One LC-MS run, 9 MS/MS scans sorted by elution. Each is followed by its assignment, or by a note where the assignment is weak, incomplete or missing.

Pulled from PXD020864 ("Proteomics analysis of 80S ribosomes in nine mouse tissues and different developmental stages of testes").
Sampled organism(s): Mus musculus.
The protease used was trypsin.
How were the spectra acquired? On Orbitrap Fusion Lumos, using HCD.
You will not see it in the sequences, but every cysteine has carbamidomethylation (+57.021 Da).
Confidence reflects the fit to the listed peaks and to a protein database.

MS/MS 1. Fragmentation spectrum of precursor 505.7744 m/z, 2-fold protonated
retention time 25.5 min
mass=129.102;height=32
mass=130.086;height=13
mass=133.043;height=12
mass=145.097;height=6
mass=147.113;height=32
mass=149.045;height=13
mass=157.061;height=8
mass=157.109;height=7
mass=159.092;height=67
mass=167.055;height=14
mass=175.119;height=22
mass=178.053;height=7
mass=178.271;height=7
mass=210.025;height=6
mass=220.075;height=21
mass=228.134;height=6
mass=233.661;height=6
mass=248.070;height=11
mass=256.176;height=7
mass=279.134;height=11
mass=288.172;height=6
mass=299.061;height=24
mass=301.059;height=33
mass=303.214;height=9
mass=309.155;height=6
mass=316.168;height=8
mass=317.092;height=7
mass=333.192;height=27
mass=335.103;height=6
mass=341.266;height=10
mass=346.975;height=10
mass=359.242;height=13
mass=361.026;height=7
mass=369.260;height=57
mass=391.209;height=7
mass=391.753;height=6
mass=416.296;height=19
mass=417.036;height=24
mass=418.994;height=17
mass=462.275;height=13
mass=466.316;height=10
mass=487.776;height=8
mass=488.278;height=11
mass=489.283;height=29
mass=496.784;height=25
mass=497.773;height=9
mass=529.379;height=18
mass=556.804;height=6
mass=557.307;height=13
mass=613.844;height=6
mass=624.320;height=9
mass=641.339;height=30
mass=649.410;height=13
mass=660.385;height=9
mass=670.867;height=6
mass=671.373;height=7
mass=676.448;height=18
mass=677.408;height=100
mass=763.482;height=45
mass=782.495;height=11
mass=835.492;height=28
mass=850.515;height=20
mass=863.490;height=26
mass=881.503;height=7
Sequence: CSSFLIKR (99%)
Backbone bonds with an ion: 7 of 7
Protein's organism: Mus musculus
Neutral mass: 1009.534 Da
Explained peaks: 133.04 a1, 157.11 y1-H2O, 175.12 y1, 220.08 a2, 248.07 b2, 303.21 y2, 317.09 b3-H2O, 335.10 b3, 416.30 y3, 529.38 y4, 676.45 y5, 763.48 y6, 850.52 y7

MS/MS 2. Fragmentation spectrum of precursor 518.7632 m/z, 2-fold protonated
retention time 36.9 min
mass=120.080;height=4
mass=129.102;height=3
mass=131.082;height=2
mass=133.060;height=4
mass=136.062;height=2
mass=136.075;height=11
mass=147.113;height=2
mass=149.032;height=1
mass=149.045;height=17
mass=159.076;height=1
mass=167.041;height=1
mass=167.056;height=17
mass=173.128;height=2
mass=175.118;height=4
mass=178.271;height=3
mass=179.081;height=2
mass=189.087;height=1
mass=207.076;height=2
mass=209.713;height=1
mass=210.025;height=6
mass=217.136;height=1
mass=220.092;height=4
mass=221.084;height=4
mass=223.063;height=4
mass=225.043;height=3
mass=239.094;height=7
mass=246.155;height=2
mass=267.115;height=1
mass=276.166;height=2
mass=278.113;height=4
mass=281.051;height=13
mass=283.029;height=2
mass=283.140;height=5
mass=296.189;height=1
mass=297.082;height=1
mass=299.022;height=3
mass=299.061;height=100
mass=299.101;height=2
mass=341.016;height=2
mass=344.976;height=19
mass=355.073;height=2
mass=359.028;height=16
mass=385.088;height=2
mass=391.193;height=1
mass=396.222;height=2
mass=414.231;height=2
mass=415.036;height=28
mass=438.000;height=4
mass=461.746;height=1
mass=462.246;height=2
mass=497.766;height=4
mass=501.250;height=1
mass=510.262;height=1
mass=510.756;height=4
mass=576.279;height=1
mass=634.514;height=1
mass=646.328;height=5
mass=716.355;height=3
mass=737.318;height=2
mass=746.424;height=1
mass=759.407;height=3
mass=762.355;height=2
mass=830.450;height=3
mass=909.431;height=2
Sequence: [Carbamyl]-YALQSQQR (25%)
Neutral mass: 1035.512 Da
Explained peaks: 136.08 Y immonium, 175.12 y1, 179.08 a1, 207.08 b1, 278.11 b2, 391.19 b3, 501.25 b4-H2O, 646.33 y5, 759.41 y6, 830.45 y7

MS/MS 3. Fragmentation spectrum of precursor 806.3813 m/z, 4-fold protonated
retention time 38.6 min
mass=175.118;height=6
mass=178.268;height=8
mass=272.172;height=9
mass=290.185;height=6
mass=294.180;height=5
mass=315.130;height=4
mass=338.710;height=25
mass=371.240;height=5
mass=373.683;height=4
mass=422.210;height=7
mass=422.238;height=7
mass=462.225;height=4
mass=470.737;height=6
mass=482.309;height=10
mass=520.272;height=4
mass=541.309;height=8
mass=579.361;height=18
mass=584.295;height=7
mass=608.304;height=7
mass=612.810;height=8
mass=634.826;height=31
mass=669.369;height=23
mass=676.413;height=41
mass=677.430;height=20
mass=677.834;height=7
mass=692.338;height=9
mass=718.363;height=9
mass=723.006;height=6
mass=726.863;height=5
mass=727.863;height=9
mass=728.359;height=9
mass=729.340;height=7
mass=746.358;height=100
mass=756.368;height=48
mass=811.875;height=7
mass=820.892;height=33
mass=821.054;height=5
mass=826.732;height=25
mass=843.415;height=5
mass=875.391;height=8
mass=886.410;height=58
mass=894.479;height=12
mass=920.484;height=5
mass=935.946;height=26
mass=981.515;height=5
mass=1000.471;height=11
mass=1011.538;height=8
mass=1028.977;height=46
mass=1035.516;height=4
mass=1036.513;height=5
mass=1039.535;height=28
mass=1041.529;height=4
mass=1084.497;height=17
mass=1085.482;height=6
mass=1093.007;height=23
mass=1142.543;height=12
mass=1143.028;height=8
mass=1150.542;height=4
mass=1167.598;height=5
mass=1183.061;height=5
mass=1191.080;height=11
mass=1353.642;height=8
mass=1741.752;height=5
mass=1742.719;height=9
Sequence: none found
Neutral mass: 3221.496 Da

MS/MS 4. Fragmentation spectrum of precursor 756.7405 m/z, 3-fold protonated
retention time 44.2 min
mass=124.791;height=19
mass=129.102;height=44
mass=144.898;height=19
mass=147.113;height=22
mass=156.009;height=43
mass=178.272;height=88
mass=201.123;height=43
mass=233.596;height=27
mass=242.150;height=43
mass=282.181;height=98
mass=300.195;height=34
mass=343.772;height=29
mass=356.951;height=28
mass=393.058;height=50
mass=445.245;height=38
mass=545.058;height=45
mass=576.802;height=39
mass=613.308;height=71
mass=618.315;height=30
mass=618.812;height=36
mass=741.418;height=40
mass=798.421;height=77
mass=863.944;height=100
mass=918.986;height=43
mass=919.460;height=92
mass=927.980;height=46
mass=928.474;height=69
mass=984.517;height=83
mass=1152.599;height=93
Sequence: LSVLQMDVTKPEQIKDAHSK via the M+1 peak (90%)
Backbone bonds with an ion: 7 of 19
Protein's organism: Mus musculus
Neutral mass: 2267.200 Da (M+1 peak)
Explained peaks: 129.10 y1-H2O, 147.11 y1, 201.12 b2, 242.15 internal LQ, 282.18 b3-H2O, 300.20 b3, 576.80 y10^2+, 798.42 y14^2+, 863.94 y15^2+, 919.46 y16-NH3^2+, 927.98 y16^2+, 928.47 y16^2+ isotope, 984.52 y17^2+, 1152.60 y10

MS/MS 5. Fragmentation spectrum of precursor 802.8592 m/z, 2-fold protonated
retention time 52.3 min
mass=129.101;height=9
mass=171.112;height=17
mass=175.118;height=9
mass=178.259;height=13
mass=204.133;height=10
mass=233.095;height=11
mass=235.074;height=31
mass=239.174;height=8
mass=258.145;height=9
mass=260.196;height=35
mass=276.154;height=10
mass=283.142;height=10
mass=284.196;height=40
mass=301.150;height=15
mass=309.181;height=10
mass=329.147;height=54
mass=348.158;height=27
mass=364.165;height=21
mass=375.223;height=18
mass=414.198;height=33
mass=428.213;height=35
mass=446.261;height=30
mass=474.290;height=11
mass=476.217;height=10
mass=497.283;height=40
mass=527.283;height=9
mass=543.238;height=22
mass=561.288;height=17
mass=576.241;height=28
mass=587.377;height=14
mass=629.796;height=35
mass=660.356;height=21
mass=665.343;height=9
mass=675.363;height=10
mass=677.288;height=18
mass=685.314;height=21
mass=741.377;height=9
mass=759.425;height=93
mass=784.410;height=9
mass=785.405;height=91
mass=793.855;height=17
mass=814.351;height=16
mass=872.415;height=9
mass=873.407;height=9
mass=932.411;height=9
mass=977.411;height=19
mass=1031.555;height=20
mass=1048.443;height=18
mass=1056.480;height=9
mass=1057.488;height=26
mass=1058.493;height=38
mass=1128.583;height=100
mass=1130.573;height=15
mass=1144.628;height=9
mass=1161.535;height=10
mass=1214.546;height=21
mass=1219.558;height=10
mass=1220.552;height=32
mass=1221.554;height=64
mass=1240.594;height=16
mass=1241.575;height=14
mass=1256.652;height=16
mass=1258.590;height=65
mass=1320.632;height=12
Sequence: MSQPLAYHTPDCGK (99%)
Backbone bonds with an ion: 9 of 13
Protein's organism: Mus musculus
Neutral mass: 1603.704 Da
Explained peaks: 129.10 y1-H2O, 204.13 y2, 364.17 y3, 576.24 y5, 629.80 y11^2+, 677.29 y6, 685.31 y12-NH3^2+, 793.86 precursor-H2O^2+, 814.35 y7, 977.41 y8, 1048.44 y9, 1161.54 y10, 1240.59 y11-H2O, 1241.58 b11, 1258.59 y11

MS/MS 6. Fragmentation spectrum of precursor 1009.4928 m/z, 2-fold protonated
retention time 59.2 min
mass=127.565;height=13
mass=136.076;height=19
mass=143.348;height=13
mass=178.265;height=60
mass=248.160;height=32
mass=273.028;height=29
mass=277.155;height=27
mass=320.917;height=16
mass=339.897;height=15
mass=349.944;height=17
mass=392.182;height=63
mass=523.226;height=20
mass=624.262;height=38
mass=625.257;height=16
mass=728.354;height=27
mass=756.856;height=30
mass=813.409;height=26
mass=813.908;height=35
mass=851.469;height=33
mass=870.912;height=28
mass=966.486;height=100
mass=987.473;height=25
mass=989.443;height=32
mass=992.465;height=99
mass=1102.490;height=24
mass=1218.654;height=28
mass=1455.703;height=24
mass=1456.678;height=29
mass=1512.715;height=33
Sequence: YIDLGPNGVVHEVTCDTK via the M+1 peak (90%)
Backbone bonds with an ion: 8 of 17
Neutral mass: 2016.971 Da (M+1 peak)
Explained peaks: 136.08 Y immonium, 248.16 y2, 277.16 b2, 392.18 b3, 523.23 y4, 624.26 y5, 728.35 y13^2+, 756.86 y14^2+, 813.41 y15^2+, 813.91 y15^2+ isotope, 870.91 y16^2+, 989.44 y8, 1455.70 y13, 1512.72 y14

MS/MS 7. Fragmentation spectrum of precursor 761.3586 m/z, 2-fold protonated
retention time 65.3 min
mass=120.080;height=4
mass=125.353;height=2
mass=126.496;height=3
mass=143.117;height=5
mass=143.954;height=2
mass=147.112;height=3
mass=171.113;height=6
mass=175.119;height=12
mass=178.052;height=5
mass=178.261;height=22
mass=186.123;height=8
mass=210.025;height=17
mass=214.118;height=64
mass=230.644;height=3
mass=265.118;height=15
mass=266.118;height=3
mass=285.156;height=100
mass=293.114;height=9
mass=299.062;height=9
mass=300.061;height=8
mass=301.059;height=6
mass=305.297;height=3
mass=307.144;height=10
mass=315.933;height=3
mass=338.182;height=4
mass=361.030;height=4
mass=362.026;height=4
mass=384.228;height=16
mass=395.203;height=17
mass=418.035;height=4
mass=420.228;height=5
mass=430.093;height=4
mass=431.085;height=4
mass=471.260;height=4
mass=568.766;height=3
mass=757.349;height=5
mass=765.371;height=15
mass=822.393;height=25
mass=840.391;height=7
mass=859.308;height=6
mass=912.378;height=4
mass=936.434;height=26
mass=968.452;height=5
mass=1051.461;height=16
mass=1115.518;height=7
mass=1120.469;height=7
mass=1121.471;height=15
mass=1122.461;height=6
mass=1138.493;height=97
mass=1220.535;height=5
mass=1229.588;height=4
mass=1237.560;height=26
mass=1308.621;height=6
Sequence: [Carbamyl]-GLAVSDNGPCLGYR (85%)
Backbone bonds with an ion: 10 of 13
Protein's organism: Mus musculus
Neutral mass: 1520.703 Da
Explained peaks: 143.12 internal AV-CO, 171.11 internal AV, 175.12 y1, 186.12 a2, 214.12 b2, 285.16 b3, 338.18 y2, 384.23 b4, 395.20 y3, 471.26 b5, 757.35 b8, 765.37 y6, 822.39 y7, 936.43 y8, 1051.46 y9, 1121.47 y10-NH3, 1138.49 y10, 1220.54 y11-NH3, 1237.56 y11

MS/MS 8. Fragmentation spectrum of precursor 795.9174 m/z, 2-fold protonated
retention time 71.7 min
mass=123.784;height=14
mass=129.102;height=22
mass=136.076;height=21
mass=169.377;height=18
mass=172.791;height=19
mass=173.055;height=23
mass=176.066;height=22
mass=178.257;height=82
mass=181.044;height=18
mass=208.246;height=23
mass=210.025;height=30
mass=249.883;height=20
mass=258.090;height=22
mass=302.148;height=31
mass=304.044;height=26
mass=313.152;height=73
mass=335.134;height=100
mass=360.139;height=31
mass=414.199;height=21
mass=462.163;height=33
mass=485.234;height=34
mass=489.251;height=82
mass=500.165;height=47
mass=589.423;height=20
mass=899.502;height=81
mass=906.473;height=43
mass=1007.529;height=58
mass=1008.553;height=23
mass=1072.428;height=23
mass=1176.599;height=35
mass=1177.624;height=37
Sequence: [Carbamyl]-EIQAVTGNSQVFVR (40%) or FPGINYPVLTPNMK (15%)
More than one sequence is compatible with the scan.
Neutral mass: 1589.820 Da
Explained peaks, taking the likeliest candidate: 173.06 b1, 414.20 b3, 485.23 b4, 906.47 y8, 1007.53 y9, 1177.62 y11

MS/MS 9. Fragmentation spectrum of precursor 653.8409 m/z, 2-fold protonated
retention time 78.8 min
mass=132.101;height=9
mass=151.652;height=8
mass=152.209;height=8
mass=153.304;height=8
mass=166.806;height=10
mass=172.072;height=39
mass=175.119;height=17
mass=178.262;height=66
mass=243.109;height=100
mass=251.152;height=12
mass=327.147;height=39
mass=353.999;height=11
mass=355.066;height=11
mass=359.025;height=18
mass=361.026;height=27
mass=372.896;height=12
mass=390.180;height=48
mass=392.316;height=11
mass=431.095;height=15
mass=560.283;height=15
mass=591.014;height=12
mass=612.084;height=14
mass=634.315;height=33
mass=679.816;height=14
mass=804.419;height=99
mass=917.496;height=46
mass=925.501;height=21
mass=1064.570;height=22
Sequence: [Carbamyl]-GAAFLGLGTDSVR (90%)
Backbone bonds with an ion: 7 of 12
Protein's organism: Mus musculus
Neutral mass: 1305.667 Da
Explained peaks: 172.07 b2, 175.12 y1, 243.11 b3, 390.18 b4, 560.28 b6, 634.32 y6, 804.42 y8, 917.50 y9, 1064.57 y10